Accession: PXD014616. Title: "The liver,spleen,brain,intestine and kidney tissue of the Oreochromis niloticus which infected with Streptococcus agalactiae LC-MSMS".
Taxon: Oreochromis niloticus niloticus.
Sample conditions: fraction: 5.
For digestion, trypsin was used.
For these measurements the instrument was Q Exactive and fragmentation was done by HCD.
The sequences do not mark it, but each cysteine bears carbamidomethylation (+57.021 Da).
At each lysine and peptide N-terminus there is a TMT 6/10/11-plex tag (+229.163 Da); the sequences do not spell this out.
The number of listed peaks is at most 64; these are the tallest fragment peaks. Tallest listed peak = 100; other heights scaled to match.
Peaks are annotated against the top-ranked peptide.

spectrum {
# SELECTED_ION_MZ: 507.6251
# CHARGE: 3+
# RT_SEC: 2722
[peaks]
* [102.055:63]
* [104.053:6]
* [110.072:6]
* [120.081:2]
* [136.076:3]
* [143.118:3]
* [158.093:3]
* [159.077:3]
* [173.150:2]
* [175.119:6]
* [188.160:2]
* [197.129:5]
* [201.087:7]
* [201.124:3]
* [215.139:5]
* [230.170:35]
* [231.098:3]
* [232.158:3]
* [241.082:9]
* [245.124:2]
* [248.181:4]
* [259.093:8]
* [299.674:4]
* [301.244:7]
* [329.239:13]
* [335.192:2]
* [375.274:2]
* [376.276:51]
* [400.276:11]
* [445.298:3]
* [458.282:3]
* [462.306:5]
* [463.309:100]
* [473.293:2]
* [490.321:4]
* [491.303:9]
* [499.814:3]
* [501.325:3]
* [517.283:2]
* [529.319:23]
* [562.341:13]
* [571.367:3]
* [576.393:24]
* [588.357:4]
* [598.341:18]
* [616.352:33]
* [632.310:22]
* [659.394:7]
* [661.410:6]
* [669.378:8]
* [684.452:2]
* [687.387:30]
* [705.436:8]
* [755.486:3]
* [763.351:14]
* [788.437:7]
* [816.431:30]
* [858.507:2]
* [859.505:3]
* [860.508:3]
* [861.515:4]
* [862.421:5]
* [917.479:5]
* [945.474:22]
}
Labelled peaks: y1 376.276, y2 463.309, y2^2 232.158, y3 576.393, y4 705.436, b1 329.239, b2 400.276, b3 529.319, b4 616.352, b5 687.387, b6 816.431, b7 945.474, y2-18 445.298, b4-18 598.341, b5-18 669.378, a1 301.244, a3 501.325, a4 588.357, a5 659.394, a6 788.437, a7 917.479, int SA 159.077, int AE 201.087, int LS 201.124, int EE-28 231.098, int EE-18 241.082, int EE 259.093, immonium E 102.055, cleaved tag 230.170
Putative IDs:
1) VAESAEELSK (0.99)
Calculated monoisotopic mass: 1519.8499 Da
Error: +2.3 ppm
Share of listed intensity explained: 76%